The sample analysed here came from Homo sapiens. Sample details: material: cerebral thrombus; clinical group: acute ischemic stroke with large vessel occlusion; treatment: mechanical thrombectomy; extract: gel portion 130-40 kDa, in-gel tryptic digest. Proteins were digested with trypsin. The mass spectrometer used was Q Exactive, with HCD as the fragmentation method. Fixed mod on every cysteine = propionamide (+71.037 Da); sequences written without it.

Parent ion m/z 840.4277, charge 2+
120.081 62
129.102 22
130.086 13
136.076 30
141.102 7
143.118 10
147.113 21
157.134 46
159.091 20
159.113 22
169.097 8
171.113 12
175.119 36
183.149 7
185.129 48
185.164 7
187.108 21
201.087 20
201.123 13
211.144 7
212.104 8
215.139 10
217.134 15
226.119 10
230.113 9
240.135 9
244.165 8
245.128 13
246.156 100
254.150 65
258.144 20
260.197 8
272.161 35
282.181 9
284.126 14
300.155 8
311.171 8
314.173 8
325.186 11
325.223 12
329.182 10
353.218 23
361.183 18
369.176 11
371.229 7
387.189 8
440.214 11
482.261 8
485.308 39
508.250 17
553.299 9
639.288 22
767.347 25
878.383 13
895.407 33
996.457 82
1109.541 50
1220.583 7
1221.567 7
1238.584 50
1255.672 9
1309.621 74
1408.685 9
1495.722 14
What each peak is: y1 +R (175.119); y2 +A (246.156); y3 +D (361.183); y4 +F (508.250); y5 +M (639.288); y6 +Q (767.347); y7 +Q (895.407); y8 +T (996.457); y9 +L (1109.541); y10 +E (1238.584); y11 +A (1309.621); y12 +V (1408.685); y13 +S (1495.722); b2 +AL (185.129); b3 +S (272.161); b4 +V (371.229); y7-NH3 (878.383); y10-H2O (1220.583); y10-NH3 (1221.567); b3-H2O (254.150); b4-H2O (353.218); b6-H2O (553.299); a2 (157.134); a3 (244.165); int. VA-CO (143.118); int. SV-CO (159.113); int. SV-H2O (169.097); int. VA (171.113); int. SV (187.108); int. AE (201.087); int. LS (201.123); int. TQ-H2O (212.104); int. LT (215.139); int. TQ (230.113); int. SVA-H2O (240.135); int. SVA (258.144); int. VAE (300.155); int. AEL (314.173); int. SVAE (387.189); imm(F) (120.081)
Best match: ALSVAELTQQMFDAR
Confidence: 99%
Runners-up: none in contention
Elemental formula: C72H118N20O24S | Theoretical neutral mass: 1678.8349 Da | Precursor mass error: +3.6 ppm | Matched intensity: 77% | Bonds covered: 13 of 14 | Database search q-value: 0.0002 | Source protein: Tubulin beta-1 chain (TUBB1, Q9H4B7) | Location: 283-297 | Species: Homo sapiens | Neutral mass: 1678.841 Da | Order not shown by the fragments: A1-L2